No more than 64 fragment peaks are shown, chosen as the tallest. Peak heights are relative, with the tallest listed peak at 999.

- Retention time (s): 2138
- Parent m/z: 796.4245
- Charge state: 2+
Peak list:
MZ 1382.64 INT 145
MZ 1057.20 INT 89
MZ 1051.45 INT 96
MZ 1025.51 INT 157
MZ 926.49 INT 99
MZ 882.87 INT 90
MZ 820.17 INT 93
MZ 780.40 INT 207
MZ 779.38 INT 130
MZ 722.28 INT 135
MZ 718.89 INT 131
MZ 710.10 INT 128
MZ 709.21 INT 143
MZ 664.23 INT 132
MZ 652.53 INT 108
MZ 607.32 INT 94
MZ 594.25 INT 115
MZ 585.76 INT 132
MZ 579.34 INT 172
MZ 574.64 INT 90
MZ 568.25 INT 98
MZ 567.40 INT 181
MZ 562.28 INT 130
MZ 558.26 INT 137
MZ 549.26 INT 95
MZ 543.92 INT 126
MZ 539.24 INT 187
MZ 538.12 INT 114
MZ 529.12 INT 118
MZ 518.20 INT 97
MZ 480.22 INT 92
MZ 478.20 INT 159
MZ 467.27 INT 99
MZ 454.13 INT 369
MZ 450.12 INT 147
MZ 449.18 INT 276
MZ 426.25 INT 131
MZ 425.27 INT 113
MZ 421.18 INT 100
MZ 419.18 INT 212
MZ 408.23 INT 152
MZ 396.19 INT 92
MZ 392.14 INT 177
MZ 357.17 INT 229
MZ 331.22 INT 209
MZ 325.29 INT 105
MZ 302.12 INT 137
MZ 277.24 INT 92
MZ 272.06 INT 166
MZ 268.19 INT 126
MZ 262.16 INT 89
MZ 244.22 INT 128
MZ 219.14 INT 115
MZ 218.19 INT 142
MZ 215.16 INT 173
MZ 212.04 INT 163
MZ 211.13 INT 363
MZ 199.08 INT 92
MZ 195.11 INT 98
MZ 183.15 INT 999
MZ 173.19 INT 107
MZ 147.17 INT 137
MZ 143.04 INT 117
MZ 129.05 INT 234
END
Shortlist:
1) PIGGEIVFGDEFLAK - high
Modifications: none | Monoisotopic mass: 1590.8294 Da | Error: +3.2 ppm | Protein match: Uncharacterized protein (CHLRE_12g534450v5, A8IVP1) | Location: 122-136 | Precursor neutral mass: 1590.834 Da | Order not shown by the fragments: P1-I2
Fragment annotation: 147.17 y1, 218.19 y2, 331.22 y3, 478.20 y4, 607.32 y5, 722.28 y6, 779.38 y7, 926.49 y8, 1025.51 y9, 211.13 b2, 268.19 b3, 325.29 b4, 454.13 b5, 567.40 b6, 129.05 y1-H2O, 549.26 b6-H2O, 183.15 a2, 426.25 a5, 539.24 a6

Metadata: The sample originates from Chlamydomonas reinhardtii. Sample details: material: cells; genotype: expressing Venus-3xFLAG-tagged chloroplast protein; treatment: anti-FLAG affinity purification; medium: TP medium, air bubbling, 150 umol photons m-2 s-1 light; extract: FLAG pull-down eluate, in-gel tryptic digest. Enzymatic digestion was performed using trypsin. Acquired on Orbitrap Fusion Lumos. Expect fragment mass errors of up to 0.5 m/z.